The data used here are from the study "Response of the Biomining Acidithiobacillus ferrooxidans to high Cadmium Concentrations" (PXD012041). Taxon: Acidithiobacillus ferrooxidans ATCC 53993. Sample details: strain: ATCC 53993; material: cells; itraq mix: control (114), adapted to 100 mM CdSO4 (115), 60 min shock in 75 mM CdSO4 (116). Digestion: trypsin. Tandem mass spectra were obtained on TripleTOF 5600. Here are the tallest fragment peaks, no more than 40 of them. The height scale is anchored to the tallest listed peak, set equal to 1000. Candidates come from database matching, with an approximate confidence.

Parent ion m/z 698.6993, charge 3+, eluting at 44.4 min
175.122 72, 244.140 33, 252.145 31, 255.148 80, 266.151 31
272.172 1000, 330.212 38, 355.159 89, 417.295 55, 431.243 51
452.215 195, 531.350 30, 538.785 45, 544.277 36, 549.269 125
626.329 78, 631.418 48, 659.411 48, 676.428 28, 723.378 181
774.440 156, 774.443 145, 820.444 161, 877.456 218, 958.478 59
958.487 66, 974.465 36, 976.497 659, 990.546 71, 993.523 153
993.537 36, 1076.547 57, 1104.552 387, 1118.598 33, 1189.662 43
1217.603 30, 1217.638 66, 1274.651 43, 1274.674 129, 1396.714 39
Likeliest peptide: (+144.10)-K(+144.10)GGQDSDQLGPPPAADPR
Conf.: very strong
Modified residues: an iTRAQ 4-plex tag on the N-terminus and an iTRAQ 4-plex tag on K1 | Calculated monoisotopic mass: 2093.0745 Da | Share of listed intensity explained: 79% | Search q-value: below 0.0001 | From protein: YbhB/YbcL family Raf kinase inhibitor-like protein (DN052_12595, A0A2W1KCW1) | Protein's organism: Acidithiobacillus ferrooxidans | Observed mass: 2093.076 Da | Residues the ladder does not order: K1-G3, P13-D16
Fragment assignments:
| m/z | ion |
|---|---|
| 175.122 | y1 |
| 255.148 | y2-NH3 |
| 266.151 | int(PPA) |
| 272.172 | y2 |
| 330.212 | b4²⁺ |
| 431.243 | b6²⁺ |
| 452.215 | int(PPAAD) |
| 531.350 | b3 |
| 544.277 | b8-NH3²⁺ |
| 549.269 | int(PPPAAD) |
| 626.329 | y6 |
| 631.418 | a4 |
| 659.411 | b4 |
| 723.378 | y7 |
| 774.440 | b5 |
| 820.444 | y8 |
| 877.456 | y9 |
| 958.487 | b7-H2O |
| 976.497 | b7 |
| 990.546 | y10 |
| 1104.552 | b8 |
| 1118.598 | y11 |
| 1217.638 | b9 |
| 1274.651 | b10 |